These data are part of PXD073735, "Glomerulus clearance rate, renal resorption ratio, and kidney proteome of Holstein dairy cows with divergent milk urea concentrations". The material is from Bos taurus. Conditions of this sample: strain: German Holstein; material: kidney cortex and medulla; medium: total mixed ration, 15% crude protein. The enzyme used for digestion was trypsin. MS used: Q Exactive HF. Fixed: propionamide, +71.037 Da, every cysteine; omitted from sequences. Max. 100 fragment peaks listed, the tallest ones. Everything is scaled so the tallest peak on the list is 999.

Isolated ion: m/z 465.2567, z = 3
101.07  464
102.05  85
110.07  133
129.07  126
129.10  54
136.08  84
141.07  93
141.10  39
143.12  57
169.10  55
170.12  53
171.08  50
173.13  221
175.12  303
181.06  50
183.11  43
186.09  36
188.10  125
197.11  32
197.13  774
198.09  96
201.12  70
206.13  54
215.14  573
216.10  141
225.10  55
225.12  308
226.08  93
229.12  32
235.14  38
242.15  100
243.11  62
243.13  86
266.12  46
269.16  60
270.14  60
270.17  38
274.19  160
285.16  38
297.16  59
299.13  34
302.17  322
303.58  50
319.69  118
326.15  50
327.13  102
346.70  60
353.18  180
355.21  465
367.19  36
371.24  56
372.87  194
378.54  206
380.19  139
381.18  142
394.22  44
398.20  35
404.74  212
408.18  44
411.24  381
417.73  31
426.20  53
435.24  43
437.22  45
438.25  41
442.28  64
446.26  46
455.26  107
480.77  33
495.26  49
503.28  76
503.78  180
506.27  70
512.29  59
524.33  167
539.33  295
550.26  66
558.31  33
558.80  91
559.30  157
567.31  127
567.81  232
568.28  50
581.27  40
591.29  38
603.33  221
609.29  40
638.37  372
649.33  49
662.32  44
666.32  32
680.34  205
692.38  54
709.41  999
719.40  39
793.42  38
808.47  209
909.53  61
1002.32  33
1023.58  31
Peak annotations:
y1+ 175.12
y2+ 274.19
y3+ 411.24
y3++ 206.13
y4+ 524.33
y5+ 638.37
y5++ 319.69
y6+ 709.41
y6++ 355.21
y7+ 808.47
y7++ 404.74
y8+ 909.53
y8++ 455.26
y9+ 1023.58
y9++ 512.29
b2+ 243.13
y3-NH3+ 394.22
y6-NH3+ 692.38
y6-NH3++ 346.70
y8-H2O++ 446.26
y9-H2O++ 503.28
y9-NH3++ 503.78
y10-H2O++ 567.31
y10-NH3++ 567.81
b2-H2O+ 225.12
b3-H2O+ 353.18
a1+ 102.05
a2+ 215.14
int(TV-CO) 173.13
int(TV-H2O) 183.11
int(AN) 186.09
int(NT-CO) 188.10
int(NT-H2O) 198.09
int(TV) 201.12
int(NT) 216.10
int(LQ) 242.15
int(QN) 243.11
int(VAN) 285.16
immonium Q 101.07
immonium H 110.07
Sequence: ELQNTVANLHVR - 0.99
Modified residues: none
Chemical formula: C59H100N20O19
Calculated mass: 1392.7474 Da
Mass error: +0.7 ppm
Explained intensity: 58%
Cleavages seen: 10 of 11
Source protein: Secretory carrier-associated membrane protein (SCAMP2, A0A3Q1NFI0)
Residues: 105-116
Taxon: Bos taurus
Measured neutral mass: 1392.748 Da
Residues whose order the peaks leave open: E1-L2